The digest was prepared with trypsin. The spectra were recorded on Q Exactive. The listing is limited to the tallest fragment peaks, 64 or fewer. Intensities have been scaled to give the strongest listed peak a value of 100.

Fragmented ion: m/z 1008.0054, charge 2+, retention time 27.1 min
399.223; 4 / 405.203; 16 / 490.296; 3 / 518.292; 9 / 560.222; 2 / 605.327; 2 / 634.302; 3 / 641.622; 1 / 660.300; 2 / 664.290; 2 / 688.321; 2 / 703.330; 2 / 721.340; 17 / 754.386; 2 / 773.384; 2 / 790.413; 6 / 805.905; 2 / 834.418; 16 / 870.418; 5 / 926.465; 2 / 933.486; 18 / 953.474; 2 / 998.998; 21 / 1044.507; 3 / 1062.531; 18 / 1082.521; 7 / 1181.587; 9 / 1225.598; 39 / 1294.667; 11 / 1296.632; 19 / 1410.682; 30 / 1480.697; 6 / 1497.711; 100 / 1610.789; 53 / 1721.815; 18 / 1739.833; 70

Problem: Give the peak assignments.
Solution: 634.302 [y5]; 721.340 [y6]; 834.418 [y7]; 933.486 [y8]; 1062.531 [y9]; 1225.598 [y10]; 1296.632 [y11]; 1410.682 [y12]; 1497.711 [y13]; 1610.789 [y14]; 805.905 [y14^2]; 1739.833 [y15]; 870.418 [y15^2]; 518.292 [b4]; 605.327 [b5]; 790.413 [b7]; 953.474 [b8]; 1082.521 [b9]; 1181.587 [b10]; 1294.667 [b11]; 703.330 [y6-18]; 1044.507 [y9-18]; 1480.697 [y13-17]; 1721.815 [y15-18]; 773.384 [b7-17]; 998.998 [p-18^2]

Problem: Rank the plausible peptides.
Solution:
1. FKEISNAYEVLSDDEKK | 99%

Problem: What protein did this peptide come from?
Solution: Chaperone protein dnaJ A6, chloroplastic (DJA6, Q9SJZ7), residues 127 to 143 (shared; other genes: 1).

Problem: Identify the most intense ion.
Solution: m/z 1497.711 represents y13, namely the last 13 residues (SNAYEVLSDDEKK), charge 1+.

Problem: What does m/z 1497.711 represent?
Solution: Peak at m/z 1497.711, assigned y13: the last 13 residues (SNAYEVLSDDEKK), charge 1+.